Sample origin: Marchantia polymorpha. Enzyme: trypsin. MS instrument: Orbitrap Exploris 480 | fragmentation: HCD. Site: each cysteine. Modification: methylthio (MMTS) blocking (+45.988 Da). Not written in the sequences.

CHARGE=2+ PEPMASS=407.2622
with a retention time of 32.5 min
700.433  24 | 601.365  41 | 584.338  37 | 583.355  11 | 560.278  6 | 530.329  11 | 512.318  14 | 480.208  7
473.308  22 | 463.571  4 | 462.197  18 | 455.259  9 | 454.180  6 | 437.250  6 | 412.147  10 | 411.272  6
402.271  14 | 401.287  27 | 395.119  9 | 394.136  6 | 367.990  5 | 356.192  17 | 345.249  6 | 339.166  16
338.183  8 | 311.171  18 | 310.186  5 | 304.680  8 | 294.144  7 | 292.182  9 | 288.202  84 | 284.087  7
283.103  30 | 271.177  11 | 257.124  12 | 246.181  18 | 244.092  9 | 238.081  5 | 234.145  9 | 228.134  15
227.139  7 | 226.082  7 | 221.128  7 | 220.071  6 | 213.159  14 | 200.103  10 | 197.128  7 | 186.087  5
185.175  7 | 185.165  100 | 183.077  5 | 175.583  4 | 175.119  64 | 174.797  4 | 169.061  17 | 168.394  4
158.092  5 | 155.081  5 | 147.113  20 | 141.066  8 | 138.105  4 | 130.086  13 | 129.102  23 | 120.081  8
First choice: IVAELLR [50%]; or LVAELIR [50%]
Labelled peaks under the best match: y(1) (175.119); y(2) (288.202); y(3) (401.287); y(4) (530.329); y(5) (601.365); y(6) (700.433); b(2) (213.159); y(1)-NH3 (158.092); y(2)-NH3 (271.177); y(4)-H2O (512.318); y(5)-H2O (583.355); y(5)-NH3 (584.338); y(5)-H2O^2 (292.182); a(2) (185.165)